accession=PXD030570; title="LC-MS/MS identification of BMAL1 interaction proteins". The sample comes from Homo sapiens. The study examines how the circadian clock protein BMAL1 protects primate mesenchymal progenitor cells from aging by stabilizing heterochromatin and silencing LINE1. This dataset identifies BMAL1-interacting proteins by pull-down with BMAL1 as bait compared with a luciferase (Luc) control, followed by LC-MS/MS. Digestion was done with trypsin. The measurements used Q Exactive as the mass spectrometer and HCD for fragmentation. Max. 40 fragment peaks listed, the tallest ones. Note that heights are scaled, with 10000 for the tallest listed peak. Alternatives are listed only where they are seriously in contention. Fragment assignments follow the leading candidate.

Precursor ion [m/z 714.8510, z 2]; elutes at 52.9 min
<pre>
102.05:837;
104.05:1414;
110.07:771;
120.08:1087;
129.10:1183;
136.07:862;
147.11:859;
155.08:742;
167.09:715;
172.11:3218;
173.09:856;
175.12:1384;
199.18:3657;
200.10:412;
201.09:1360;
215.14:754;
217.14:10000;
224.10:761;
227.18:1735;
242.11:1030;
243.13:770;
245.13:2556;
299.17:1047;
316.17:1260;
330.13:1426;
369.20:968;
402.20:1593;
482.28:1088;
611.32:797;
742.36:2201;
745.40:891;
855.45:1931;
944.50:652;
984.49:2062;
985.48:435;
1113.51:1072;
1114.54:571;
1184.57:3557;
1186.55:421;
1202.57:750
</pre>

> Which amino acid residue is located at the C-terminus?
Arginine, i.e. R.

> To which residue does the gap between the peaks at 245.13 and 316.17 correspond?
Observed difference: 71.04. Matching residue: alanine (A). Residue mass: 71.04.

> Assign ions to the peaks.
102.05: imm E
104.05: imm M
110.07: imm H
173.09: AE-28 internal
175.12: y1
201.09: AE internal
215.14: EI-28 internal
217.14: a2
243.13: EI internal
245.13: b2
316.17: b3
330.13: AEE internal
369.20: y2
482.28: y3
611.32: y4
742.36: y5
855.45: y6
984.49: y7
1184.57: y9

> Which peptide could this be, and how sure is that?
MIAEEIMEIH[Carbamidomethyl]R
Probability: 0.90

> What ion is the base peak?
m/z 217.14 represents a2, namely the first 2 residues (MI), charge 1+, minus CO.

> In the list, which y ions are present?
y1, y2, y3, y4, y5, y6, y7 and y9.